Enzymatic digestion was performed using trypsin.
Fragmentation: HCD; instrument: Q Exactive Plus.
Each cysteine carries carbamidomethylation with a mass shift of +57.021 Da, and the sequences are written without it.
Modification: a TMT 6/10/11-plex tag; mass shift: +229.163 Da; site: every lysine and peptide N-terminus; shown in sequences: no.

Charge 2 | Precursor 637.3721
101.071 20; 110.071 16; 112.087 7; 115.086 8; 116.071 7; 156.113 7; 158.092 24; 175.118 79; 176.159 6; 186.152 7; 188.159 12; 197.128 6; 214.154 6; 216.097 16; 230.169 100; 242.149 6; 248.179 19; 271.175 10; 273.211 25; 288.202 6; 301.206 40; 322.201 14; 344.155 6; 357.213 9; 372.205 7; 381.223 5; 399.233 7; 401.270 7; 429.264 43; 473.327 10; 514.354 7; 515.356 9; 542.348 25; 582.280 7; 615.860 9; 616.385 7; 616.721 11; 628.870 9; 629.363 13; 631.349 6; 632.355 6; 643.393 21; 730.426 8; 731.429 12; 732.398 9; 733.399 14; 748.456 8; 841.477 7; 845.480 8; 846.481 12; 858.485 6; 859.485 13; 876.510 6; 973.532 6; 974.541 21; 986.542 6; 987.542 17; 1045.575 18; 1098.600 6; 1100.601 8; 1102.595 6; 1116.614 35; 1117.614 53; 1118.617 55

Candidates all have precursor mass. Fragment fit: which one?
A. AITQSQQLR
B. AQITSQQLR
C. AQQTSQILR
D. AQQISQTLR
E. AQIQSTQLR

B.

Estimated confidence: near certain, 99%
Ions assigned:
101.071: immonium Q
112.087: immonium R-NH3
158.092: y1-NH3
175.118: y1
230.169: cleaved tag
271.175: y2-NH3
273.211: a1
288.202: y2
301.206: b1
344.155: internal SQQ
399.233: y3-NH3
401.270: a2
429.264: b2
514.354: a3
542.348: b3
631.349: y5
643.393: b4
730.426: b5
732.398: y6
845.480: y7
858.485: b6
973.532: y8
986.542: b7